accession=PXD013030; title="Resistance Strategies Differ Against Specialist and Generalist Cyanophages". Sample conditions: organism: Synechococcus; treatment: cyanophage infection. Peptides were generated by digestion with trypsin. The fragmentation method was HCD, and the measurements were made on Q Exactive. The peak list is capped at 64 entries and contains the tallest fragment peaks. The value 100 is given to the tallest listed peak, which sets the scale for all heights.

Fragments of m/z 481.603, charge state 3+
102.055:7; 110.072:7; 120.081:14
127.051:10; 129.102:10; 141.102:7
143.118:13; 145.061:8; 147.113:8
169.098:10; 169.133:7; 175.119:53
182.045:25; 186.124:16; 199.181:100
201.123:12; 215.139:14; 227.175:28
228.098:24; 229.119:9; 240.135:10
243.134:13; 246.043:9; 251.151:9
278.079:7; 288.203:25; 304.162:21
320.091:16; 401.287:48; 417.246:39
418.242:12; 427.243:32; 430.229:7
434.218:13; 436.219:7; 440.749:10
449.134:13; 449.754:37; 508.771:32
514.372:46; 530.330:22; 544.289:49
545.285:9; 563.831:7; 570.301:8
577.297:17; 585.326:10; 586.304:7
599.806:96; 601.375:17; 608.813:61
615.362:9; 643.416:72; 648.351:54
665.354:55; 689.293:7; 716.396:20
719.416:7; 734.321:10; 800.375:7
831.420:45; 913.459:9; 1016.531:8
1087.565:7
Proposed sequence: LLEAK(cam)DDALIER
Estimated probability: 0.90
PTMs: carbamidomethylation on K5
Theoretical neutral mass: 1441.7777 Da
Intensity explained: 49%
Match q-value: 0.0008
Residues the ladder does not order: D7-A8
Peak identities:
y1 175.119
y2 304.162
y3 417.246
y4 530.330
y6 716.396
y7 831.420
y8 1016.531
y8(2+) 508.771
y9 1087.565
y9(2+) 544.289
y10(2+) 608.813
y11(2+) 665.354
b2 227.175
b8 913.459
y10-H2O(2+) 599.806
a2 199.181
internal LE-CO 215.139
internal LE 243.134
Imm-E 102.055